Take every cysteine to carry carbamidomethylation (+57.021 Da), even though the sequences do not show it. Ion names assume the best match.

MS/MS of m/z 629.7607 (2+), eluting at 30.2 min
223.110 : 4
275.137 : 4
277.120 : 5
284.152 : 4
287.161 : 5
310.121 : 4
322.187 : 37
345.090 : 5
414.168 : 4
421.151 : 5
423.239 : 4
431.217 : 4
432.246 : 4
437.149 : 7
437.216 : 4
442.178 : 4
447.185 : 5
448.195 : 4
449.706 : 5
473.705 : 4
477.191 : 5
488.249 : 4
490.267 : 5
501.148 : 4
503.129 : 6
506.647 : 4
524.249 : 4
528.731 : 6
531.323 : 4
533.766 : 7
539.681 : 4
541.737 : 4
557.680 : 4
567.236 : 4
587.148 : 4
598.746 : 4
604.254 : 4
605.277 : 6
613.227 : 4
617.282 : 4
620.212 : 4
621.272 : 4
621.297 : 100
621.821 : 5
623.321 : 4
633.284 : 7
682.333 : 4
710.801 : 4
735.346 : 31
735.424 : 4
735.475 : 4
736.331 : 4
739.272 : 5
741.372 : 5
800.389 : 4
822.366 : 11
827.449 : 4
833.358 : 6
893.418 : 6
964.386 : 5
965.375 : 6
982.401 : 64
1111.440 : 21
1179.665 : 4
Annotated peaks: y(2) +FR (322.187), y(3) +D (437.216), y(4) +S (524.249), y(5) +P (621.297), y(6) +N (735.346), y(7) +S (822.366), y(8) +C (982.401), y(9) +E (1111.440), b(2) +FE (277.120), b(3) +C (437.149), y(8)-H2O (964.386), y(8)-NH3 (965.375), b(5)-H2O (620.212), int PSDF (447.185)
Top candidate: FECSNPSDFR
Assignment confidence: 99%
Not ruled out: none close
PTMs: only the fixed ones
Molecular formula: C53H75N15O19S
Intensity explained: 57%
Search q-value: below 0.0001
Neutral mass: 1257.507 Da
Residues whose order the peaks leave open: F9-R10

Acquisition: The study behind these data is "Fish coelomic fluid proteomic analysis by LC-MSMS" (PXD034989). Digestion was done with trypsin. Spectra were acquired on timsTOF Pro.